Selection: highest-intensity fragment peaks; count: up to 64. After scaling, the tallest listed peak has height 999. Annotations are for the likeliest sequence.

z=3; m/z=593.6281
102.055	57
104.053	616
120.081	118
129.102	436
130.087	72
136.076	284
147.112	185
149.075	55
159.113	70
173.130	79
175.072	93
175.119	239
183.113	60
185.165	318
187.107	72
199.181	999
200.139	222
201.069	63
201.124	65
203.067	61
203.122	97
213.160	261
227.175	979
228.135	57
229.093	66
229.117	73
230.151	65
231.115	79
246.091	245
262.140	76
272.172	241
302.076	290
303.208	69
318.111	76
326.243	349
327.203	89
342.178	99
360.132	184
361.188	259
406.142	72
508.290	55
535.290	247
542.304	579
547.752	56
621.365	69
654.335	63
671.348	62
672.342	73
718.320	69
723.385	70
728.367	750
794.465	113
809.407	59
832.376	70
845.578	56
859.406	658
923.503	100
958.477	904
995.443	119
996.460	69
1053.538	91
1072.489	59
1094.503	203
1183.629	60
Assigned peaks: 104.053 is immonium M, 129.102 is y1-H2O, 130.087 is y1-NH3, 136.076 is immonium Y, 147.112 is y1, 246.091 is b2, 360.132 is b3, 535.290 is y4, 547.752 is y8++, 672.342 is y5, 832.376 is y6, 995.443 is y7, 1094.503 is y8
Top candidate: MNNIVIVYC(+57.02)HPYQK
Confidence: 0.99
Modified residues: carbamidomethylation on C9; Molecular formula: C80H123N21O21S2; Theoretical neutral mass: 1777.8644 Da; Mass error: -1.1 ppm; Matched intensity: 22%; Cleavages seen: 8 of 13; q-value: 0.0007; Protein's organism: Liquorilactobacillus hordei; Neutral mass: 1777.862 Da
Probably mixed in: IIVMGEPVGNR, 2+, precursor 592.83. Ions: 175.119 is y1, 227.175 is b2, 326.243 is b3, 542.304 is y5, 671.348 is y6, 728.367 is y7, 859.406 is y8, 958.477 is y9

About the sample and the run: Label-free proteomics of water kefir lactic acid bacteria (Lactobacillus nagelii and Lactobacillus hordei) grown alone or in co-culture with Saccharomyces cerevisiae, to predict metabolic exchange between bacteria and yeast. Cultures were grown in water kefir medium for 10 h in triplicate; this dataset holds a single-culture L. hordei run. Recorded for this sample: organism: Liquorilactobacillus hordei; strain: TMW 1.1822; material: whole culture cells; treatment: none (single culture); time: 10 hour; medium: water kefir medium. The protein sample was treated with trypsin for digestion. The instrument in this experiment was Q Exactive HF; ions were fragmented by HCD.